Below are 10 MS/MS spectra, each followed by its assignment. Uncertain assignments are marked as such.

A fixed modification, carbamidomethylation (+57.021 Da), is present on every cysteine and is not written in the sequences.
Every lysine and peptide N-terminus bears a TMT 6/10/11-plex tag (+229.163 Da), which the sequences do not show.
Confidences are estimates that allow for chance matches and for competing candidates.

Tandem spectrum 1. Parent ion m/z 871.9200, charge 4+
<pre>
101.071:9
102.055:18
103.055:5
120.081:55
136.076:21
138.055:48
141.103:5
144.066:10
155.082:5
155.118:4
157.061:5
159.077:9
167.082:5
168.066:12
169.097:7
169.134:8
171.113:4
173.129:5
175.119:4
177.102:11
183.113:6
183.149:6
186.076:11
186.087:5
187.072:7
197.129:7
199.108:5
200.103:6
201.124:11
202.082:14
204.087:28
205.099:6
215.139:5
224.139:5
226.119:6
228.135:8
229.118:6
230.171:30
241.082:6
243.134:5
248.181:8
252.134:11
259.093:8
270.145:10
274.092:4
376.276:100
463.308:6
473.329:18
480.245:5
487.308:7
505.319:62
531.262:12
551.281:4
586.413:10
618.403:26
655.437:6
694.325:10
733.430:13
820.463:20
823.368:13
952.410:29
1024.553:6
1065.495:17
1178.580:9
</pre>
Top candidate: no reliable match

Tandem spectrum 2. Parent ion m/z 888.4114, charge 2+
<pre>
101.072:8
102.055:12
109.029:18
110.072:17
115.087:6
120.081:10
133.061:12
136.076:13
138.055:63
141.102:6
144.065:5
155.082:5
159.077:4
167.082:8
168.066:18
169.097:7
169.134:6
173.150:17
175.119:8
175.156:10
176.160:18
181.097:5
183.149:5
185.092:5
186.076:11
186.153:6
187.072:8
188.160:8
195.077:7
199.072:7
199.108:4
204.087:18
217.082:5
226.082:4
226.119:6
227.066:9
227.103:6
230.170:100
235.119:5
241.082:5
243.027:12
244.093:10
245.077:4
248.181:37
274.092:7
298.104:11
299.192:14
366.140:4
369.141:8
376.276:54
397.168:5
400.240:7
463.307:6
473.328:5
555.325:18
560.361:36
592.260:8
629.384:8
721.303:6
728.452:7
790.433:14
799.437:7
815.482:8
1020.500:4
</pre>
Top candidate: S[+79.9663]TSFMSVS[+79.9663]PSK, 90%
Formula: C65[13C]8H122N14[15N]2O28P2S | Mass error: +3.5 ppm | Share of listed intensity explained: 30% | Backbone bonds with an ion: 4 of 10
Peak annotations:
F immonium 120.081
cleaved tag 230.170
y1 376.276
b1 397.168
b2-H3PO4 400.240
y2 463.307
y3 560.361
y4-H3PO4 629.384
y5-H3PO4 728.452
y6-H3PO4 815.482

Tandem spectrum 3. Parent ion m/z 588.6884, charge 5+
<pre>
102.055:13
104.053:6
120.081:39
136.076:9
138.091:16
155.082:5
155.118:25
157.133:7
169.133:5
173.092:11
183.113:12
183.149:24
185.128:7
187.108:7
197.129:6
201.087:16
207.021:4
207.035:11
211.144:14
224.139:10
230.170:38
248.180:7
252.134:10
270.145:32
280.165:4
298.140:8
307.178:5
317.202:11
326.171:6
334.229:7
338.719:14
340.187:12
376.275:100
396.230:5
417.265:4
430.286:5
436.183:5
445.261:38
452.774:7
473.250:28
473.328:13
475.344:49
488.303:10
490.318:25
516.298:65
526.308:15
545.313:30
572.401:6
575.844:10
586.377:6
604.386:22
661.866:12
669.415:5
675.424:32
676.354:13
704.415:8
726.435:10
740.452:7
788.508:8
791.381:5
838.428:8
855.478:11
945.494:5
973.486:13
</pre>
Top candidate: SQAPLES[+79.9663]S[+79.9663]LDSLGDVFLDSGRK, 40% or SQAPLES[+79.9663]SLDS[+79.9663]LGDVFLDSGRK, 30% or SQAPLESS[+79.9663]LDS[+79.9663]LGDVFLDSGRK, 30%
Peak annotations for the first candidate:
E immonium 102.055
F immonium 120.081
cleaved tag 230.170
b1 317.202
y4²⁺ 338.719
int PLE 340.187
y1 376.275
y5²⁺ 396.230
a2 417.265
b2 445.261
y6²⁺ 452.774
a3 488.303
b3 516.298
y7²⁺ 526.308
y8²⁺ 575.844
y10²⁺ 661.866
b5 726.435
b6 855.478

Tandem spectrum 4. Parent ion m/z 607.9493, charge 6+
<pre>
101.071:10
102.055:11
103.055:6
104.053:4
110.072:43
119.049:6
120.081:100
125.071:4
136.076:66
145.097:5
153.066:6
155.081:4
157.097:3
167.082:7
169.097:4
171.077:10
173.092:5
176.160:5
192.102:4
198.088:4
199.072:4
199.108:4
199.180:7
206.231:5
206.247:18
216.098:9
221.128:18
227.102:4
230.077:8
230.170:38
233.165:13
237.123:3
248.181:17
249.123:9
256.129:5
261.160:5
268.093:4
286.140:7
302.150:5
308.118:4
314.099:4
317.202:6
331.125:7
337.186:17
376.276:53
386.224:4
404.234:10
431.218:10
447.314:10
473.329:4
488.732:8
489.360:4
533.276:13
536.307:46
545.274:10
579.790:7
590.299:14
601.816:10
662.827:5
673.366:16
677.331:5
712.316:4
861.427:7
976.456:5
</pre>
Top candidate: unassigned

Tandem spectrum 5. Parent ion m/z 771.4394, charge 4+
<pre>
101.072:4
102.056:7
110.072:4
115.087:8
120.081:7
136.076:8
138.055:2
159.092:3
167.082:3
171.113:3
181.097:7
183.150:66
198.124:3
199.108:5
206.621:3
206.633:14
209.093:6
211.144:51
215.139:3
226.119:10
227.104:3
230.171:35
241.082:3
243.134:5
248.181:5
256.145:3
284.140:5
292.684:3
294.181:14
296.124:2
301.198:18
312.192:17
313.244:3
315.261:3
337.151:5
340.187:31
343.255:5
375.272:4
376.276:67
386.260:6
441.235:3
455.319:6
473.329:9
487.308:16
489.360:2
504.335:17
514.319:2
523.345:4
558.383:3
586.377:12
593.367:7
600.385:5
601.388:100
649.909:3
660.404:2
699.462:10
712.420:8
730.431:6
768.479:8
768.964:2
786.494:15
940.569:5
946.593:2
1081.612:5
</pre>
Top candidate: LGSVLSPESPKPTPLT[+79.9663]PLEPQK, 45% or LGSVLSPESPKPT[+79.9663]PLTPLEPQK, 25% or LGSVLSPES[+79.9663]PKPTPLTPLEPQK, 15%
Peak annotations for the first candidate:
Q immonium 101.072
E immonium 102.056
int PT-CO 171.113
int PT-H2O 181.097
int PL-CO 183.150
int PQ-CO 198.124
int PT 199.108
int PE-H2O 209.093
int PL 211.144
int LE-CO 215.139
int PQ 226.119
int PE 227.104
cleaved tag 230.171
int LE 243.134
y3-NH3²⁺ 292.684
int TPL-H2O 294.181
y3²⁺ 301.198
int TPL 312.192
a1 315.261
int PLE 340.187
b1 343.255
y1 376.276
int PK 455.319
b3 487.308
y2 504.335
a4 558.383
b4 586.377
y3 601.388
b5 699.462
y4-H2O 712.420
y4 730.431
b6-H2O 768.479
b6 786.494
y6 940.569
b9-H2O 1081.612

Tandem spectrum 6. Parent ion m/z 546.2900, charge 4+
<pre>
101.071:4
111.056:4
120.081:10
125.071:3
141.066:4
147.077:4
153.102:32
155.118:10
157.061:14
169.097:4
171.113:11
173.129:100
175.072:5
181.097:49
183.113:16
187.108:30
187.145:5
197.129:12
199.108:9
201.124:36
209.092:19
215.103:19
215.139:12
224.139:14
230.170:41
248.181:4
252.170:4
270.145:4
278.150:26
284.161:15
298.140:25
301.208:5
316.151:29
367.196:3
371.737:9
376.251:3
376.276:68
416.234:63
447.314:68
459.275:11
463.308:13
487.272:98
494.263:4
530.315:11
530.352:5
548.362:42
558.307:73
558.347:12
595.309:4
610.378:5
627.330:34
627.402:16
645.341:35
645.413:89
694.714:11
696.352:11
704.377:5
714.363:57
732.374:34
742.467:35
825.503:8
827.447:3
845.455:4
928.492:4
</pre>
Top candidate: ADAASSLTVDVT[+79.9663]PPTAK, 70% or ADAASSLT[+79.9663]VDVTPPTAK, 30%
Peak annotations for the first candidate:
int SS-CO 147.077
int SS-H2O 157.061
int PT-CO 171.113
int SL-CO 173.129
int SS 175.072
int PT-H2O 181.097
int SL-H2O 183.113
int VD-CO 187.108
int LT-CO 187.145
int LT-H2O 197.129
int PT 199.108
int SL 201.124
int VD 215.103
int LT 215.139
cleaved tag 230.170
int PTA 270.145
int TVD-H2O 298.140
b1 301.208
int TVD 316.151
int PPTA 367.196
y5²⁺ 371.737
y1 376.276
b2 416.234
y2 447.314
a3 459.275
b3 487.272
a4 530.315
y3-H2O 530.352
y3 548.362
b4 558.307
b5-H2O 627.330
y4-H2O 627.402
b5 645.341
y4 645.413
a6 704.377
b6-H2O 714.363
b6 732.374
y5 742.467
y6-H3PO4 825.503
b7-H2O 827.447
b7 845.455
b8-H2O 928.492

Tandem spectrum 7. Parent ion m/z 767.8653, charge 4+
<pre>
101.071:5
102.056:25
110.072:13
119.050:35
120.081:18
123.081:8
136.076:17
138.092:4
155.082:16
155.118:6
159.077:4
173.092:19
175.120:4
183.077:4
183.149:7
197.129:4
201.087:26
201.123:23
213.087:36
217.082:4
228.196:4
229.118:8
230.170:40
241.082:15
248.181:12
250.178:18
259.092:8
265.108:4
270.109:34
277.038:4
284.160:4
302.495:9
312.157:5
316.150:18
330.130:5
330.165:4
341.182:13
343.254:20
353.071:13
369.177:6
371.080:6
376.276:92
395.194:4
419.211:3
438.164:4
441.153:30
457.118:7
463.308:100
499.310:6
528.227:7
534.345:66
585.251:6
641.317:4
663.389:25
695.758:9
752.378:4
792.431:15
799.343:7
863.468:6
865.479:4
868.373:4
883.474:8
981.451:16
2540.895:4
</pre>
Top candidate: no confident match

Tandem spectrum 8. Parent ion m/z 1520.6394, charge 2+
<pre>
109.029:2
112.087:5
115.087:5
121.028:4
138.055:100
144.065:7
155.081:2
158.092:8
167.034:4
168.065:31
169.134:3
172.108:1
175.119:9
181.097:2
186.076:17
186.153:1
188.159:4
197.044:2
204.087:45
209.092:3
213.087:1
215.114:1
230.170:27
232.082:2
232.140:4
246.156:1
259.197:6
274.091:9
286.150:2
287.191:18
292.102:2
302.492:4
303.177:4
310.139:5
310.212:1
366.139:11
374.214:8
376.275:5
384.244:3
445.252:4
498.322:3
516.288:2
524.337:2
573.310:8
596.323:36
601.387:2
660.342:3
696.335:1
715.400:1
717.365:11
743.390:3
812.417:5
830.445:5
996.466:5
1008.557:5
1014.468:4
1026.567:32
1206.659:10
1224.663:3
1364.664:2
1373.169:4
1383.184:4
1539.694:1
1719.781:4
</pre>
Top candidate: GPPDFS[+79.9663]S[+79.9663]DEEREPT[+79.9663]PVLGSGAAAAGR selected as M+1, 99%
Formula: C116[13C]4H191N33[15N]O52P3 | Share of listed intensity explained: 43% | Backbone bonds with an ion: 15 of 25
Peak annotations:
R-NH3 immonium 112.087
y1-NH3 158.092
y1 175.119
y2-NH3 215.114
cleaved tag 230.170
y2 232.140
a1 259.197
y3-NH3 286.150
b1 287.191
y3 303.177
int PPD 310.139
int PVL 310.212
y4 374.214
b2 384.244
y5 445.252
y6 516.288
y7 573.310
b4 596.323
y8 660.342
a5 715.400
y9 717.365
b5 743.390
b6-H3PO4 812.417
y10 830.445
y12-H2O 1008.557
y12 1026.567
y14-H3PO4 1206.659

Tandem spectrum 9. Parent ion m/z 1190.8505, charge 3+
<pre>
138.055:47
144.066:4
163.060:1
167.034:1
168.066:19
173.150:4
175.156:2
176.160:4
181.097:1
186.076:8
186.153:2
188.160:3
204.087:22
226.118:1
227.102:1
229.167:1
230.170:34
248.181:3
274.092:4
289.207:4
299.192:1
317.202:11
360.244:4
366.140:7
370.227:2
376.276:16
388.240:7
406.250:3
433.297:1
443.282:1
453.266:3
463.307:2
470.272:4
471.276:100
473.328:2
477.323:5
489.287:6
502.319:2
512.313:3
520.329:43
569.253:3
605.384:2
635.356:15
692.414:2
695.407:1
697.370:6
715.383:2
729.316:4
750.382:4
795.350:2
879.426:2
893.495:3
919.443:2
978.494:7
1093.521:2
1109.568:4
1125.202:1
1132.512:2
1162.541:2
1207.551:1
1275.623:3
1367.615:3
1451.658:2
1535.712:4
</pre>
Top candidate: not identified

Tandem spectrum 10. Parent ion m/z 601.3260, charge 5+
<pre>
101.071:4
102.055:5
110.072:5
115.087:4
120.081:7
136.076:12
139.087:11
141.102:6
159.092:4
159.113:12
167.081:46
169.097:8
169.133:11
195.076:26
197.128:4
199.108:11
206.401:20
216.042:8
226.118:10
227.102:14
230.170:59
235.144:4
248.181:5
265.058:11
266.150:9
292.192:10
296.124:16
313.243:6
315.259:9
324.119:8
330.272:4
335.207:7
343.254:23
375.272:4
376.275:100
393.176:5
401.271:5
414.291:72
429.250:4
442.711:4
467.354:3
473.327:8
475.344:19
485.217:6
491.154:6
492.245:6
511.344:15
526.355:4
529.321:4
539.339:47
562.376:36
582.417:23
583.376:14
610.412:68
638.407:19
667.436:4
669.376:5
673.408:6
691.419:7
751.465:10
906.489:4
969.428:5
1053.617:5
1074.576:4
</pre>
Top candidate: unknown

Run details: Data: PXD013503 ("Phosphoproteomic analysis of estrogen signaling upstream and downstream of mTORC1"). Sample from Homo sapiens. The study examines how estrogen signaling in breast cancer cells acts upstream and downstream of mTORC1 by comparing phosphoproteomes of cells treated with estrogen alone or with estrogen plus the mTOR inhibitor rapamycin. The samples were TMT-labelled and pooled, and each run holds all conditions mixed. Measurements were performed with Q Exactive as the instrument.